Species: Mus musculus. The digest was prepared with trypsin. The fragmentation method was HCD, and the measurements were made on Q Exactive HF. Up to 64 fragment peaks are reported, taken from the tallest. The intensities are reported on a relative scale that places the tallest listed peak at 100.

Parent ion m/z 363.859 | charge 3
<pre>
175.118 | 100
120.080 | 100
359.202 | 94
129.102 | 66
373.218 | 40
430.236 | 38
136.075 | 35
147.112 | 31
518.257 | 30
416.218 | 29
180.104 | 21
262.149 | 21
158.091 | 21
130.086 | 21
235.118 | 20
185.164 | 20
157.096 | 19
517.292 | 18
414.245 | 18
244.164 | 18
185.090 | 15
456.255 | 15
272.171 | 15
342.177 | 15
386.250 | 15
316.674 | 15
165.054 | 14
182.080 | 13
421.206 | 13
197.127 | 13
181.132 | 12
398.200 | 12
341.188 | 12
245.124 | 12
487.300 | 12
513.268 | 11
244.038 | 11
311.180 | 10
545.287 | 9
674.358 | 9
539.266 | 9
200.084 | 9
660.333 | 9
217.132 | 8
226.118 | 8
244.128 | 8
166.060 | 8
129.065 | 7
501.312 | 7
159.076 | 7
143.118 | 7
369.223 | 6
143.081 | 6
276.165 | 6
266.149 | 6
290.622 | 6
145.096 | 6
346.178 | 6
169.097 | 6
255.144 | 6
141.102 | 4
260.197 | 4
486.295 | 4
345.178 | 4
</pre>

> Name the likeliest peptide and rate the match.
ATKDPFAPSR
Certainty: confident, 99%

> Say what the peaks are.
- Imm-F, 120.08
- internal AP-CO, 141.10
- a2, 145.10
- internal PS-CO, 157.10
- y1-NH3, 158.09
- internal AP, 169.10
- y1, 175.12
- y3^2, 180.10
- internal PS, 185.09
- internal KD, 244.13
- y2-NH3, 245.12
- y2, 262.15
- y3-H2O, 341.19
- y3-NH3, 342.18
- y3, 359.20
- b4-H2O, 398.20
- y4, 430.24
- b5, 513.27
- precursor^2, 545.29
- b6, 660.33
- y6, 674.36

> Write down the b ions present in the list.
b5 and b6.